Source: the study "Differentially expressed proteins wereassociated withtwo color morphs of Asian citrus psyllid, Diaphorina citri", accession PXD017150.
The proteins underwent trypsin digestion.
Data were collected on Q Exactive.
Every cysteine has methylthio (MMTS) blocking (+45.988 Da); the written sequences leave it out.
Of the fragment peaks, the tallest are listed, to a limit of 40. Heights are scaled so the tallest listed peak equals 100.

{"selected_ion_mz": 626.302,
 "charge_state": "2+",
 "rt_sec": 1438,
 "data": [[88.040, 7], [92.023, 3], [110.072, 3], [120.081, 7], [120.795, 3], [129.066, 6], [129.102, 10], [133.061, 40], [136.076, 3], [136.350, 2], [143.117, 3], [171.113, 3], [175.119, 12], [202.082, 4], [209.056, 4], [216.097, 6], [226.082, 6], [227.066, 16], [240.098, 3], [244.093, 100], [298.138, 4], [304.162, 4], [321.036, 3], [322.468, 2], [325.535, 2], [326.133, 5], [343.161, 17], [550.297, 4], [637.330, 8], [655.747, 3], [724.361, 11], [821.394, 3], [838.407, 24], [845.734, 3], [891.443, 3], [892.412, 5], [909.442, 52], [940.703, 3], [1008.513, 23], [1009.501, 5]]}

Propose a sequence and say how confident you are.
DQVANSSFVER
How sure: very strong, 99%
Competing matches: none close

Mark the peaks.
244.093 is b2, 909.442 is y8, 838.407 is y7, 1008.513 is y9, 343.161 is b3, 227.066 is b2-NH3, 175.119 is y1, 724.361 is y6, 637.330 is y5, 88.040 is a1, 120.081 is imm. F, 226.082 is b2-H2O, 216.097 is a2, 892.412 is y8-NH3, 326.133 is b3-NH3, 550.297 is y4, 304.162 is y2, 202.082 is int NS, 171.113 is int VA, 143.117 is int VA-CO

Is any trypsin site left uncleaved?
No.